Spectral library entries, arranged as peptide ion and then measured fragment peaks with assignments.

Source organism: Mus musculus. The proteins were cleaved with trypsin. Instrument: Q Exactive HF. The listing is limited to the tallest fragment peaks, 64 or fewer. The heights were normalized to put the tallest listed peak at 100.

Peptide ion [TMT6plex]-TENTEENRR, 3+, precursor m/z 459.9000
[101.07, 4] [102.06, 40](imm. E) [110.07, 94] [112.09, 38](imm. R-17)
[113.07, 5] [115.09, 17] [116.07, 14] [136.08, 4]
[143.08, 7] [144.07, 4] [146.07, 5] [157.11, 4](y1-18)
[158.09, 25](y1-17) [164.08, 4] [171.08, 7] [173.15, 5]
[175.11, 6] [175.12, 100](y1) [175.16, 7] [185.09, 6]
[188.16, 5] [203.10, 10] [212.10, 6] [213.09, 5]
[221.10, 4] [223.14, 16](y3^2) [226.08, 4] [230.17, 72](cleaved tag)
[231.10, 4] [240.10, 4] [247.20, 21] [287.66, 11](y4^2)
[313.21, 6](y2-18) [331.22, 25](b1) [349.71, 7] [367.23, 14]
[376.28, 17] [384.26, 5] [416.23, 6] [418.21, 5]
[419.25, 43] [427.76, 61] [428.24, 15](y3-17) [432.27, 13](a2)
[439.20, 5] [451.21, 6](y7-17^2) [472.32, 6] [477.29, 5]
[483.29, 4] [499.27, 12] [524.25, 4](y8^2) [529.28, 4]
[539.27, 5] [546.31, 5](a3) [557.28, 31](b3-17) [574.30, 33](b3)
[610.79, 5] [647.35, 7](a4) [657.34, 5](b4-18) [675.35, 13](b4)
[686.32, 14](y5-17) [702.33, 33] [730.32, 26] [787.37, 14](b5-17)
Confidence in the match: strong, 90%